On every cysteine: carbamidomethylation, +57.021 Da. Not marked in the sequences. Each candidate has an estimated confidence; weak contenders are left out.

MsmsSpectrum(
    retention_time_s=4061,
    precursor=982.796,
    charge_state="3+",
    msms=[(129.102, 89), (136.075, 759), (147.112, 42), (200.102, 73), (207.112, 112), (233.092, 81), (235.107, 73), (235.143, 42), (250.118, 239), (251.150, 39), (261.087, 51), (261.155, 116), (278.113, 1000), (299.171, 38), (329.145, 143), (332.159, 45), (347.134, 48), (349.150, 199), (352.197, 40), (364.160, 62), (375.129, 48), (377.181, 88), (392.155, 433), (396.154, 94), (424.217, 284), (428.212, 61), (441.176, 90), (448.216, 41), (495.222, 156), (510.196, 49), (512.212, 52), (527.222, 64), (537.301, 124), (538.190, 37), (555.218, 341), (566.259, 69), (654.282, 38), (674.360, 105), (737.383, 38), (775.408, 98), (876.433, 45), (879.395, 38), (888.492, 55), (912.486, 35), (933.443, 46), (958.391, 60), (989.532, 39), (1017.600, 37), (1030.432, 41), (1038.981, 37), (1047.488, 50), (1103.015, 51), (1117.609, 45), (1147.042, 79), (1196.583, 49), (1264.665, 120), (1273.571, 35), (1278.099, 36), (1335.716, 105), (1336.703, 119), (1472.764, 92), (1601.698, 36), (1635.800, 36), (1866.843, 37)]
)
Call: [Carbamyl]-AYNYVAQEVDDYHAFQTLTHIYNK
Confidence: very high
Molecular formula: C134H188N34O42
Intensity explained: 74%
Organism: Homo sapiens
Measured neutral mass: 2945.366 Da
Identified fragments:
y1 147.112
y2 261.155
y3 424.217
y4 537.301
y5 674.360
y6 775.408
y7 888.492
y8 989.532
y10 1264.665
y12 1472.764
y15²⁺ 933.443
y17²⁺ 1047.488
y19²⁺ 1147.042
y20²⁺ 1196.583
y21²⁺ 1278.099
b2 278.113
b3 392.155
b4 555.218
b5 654.282
y1-H2O 129.102
y17-NH3²⁺ 1038.981
y18-NH3²⁺ 1103.015
b3-NH3 375.129
b4-NH3 538.190
a2 250.118
a3 364.160
a4 527.222
internal-AQ 200.102
internal-HI 251.150
internal-VAQ 299.171
internal-AQE 329.145
internal-LTH 352.197
internal-NYV 377.181
internal-VAQE 428.212
internal-YNY 441.176
internal-NYVA 448.216
immonium Y 136.075

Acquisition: The sample derives from Homo sapiens. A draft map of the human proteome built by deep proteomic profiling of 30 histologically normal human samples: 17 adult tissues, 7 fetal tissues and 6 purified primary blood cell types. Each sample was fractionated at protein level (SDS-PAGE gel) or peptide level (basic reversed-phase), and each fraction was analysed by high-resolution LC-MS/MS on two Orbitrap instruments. Proteins were proteolysed with trypsin. Precursors were fragmented using HCD.